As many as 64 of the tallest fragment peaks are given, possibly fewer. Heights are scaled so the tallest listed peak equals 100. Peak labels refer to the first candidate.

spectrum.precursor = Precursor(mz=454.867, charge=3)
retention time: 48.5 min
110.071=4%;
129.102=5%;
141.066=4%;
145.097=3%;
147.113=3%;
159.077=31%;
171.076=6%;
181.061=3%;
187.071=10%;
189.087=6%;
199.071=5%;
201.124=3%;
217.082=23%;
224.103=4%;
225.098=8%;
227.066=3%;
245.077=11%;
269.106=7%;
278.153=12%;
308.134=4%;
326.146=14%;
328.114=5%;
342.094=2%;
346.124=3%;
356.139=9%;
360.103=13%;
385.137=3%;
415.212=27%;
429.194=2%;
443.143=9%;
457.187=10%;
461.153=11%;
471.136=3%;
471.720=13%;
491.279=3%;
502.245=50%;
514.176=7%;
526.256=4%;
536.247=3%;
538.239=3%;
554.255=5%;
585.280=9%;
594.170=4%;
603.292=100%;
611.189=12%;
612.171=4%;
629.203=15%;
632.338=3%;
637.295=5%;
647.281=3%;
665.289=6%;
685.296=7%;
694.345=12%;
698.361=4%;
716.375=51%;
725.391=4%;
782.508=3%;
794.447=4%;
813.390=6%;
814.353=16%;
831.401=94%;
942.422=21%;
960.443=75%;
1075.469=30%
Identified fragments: 110.071: imm. H, 129.102: y1-H2O, 147.113: y1, 159.077: a2, 171.076: internal-TS-H2O, 187.071: b2, 189.087: internal-TS, 199.071: internal-TD-H2O, 217.082: internal-TD, 225.098: internal-SH, 227.066: internal-DE-H2O, 245.077: internal-DE, 269.106: internal-HM, 278.153: y2, 308.134: internal-TSH-H2O, 326.146: internal-TSH, 328.114: internal-TDE-H2O, 342.094: internal-DED-H2O, 346.124: internal-TDE, 356.139: internal-SHM, 360.103: internal-DED, 385.137: b4-H2O, 415.212: y3, 457.187: internal-TSHM, 461.153: internal-TDED, 471.720: y8-H2O++, 502.245: y4, 514.176: b5-H2O, 538.239: y9++, 585.280: y5-H2O, 603.292: y5, 629.203: b6-H2O, 698.361: y6-H2O, 716.375: y6, 813.390: y7-H2O, 831.401: y7, 960.443: y8, 1075.469: y9
Rank 1: DATDEDLTSHMK
Conf.: secure, 99%
Lower-ranked matches: nothing close
Formula: C54H87N15O24S; Calculated mass: 1361.5769 Da; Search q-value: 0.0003; Protein: Osteopontin (Spp1, P10923); Residues: 168-179; Cleavage: one end was not made by the enzyme

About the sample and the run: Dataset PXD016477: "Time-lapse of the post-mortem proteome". The sample material stems from Mus musculus. Sample conditions: strain: CBB6F1; material: mandible (dentary); genotype: wild type; treatment: post-mortem at 21 °C; time: 24 h post-mortem. Protein cleavage by trypsin. Data were collected on Q Exactive.